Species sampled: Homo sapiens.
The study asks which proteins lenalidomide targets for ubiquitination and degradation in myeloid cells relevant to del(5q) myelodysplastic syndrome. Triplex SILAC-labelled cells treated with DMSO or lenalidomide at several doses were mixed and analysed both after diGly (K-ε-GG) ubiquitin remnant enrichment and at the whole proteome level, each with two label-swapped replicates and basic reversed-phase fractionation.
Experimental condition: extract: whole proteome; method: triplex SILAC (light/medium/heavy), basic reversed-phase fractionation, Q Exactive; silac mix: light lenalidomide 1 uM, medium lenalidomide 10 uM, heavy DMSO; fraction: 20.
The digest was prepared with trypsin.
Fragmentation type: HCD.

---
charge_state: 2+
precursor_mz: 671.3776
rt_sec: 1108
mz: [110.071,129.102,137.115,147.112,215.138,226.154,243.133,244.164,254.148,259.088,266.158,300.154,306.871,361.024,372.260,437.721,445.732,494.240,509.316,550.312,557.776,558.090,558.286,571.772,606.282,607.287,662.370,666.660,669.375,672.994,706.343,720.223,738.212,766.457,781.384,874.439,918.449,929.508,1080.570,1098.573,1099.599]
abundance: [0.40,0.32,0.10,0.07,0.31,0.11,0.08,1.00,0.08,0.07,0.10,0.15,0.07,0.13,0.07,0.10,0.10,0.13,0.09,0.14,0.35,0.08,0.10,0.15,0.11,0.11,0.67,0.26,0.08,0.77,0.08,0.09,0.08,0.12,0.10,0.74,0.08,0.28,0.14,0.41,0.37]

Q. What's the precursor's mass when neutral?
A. The value is 1340.741 Da, the product of (m/z − 1.00728) and 2.

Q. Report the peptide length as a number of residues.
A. Residues: 11.

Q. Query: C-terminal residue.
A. Lysine [K].

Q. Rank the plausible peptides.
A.
- ELGIYKEHKPK	99%

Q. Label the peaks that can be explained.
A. 110.071 -> H immonium, 129.102 -> y(1)-H2O, 147.112 -> y(1), 215.138 -> a(2), 226.154 -> y(2)-H2O, 243.133 -> b(2), 244.164 -> y(2), 266.158 -> internal-HK, 300.154 -> b(3), 372.260 -> y(3), 509.316 -> y(4), 550.312 -> y(9) 2+, 558.286 -> b(5)-H2O, 662.370 -> parent-H2O 2+, 766.457 -> y(6), 929.508 -> y(7), 1080.570 -> b(9)-H2O, 1098.573 -> b(9), 1099.599 -> y(9)

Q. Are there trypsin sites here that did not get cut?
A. Missed cleavages: 1; C-terminal to K6.

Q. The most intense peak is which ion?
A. mz=244.164; ion=y(2); description=the last 2 residues (PK), charge 1+

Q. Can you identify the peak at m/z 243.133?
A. Peak at m/z 243.133, assigned b(2): the first 2 residues (EL), charge 1+.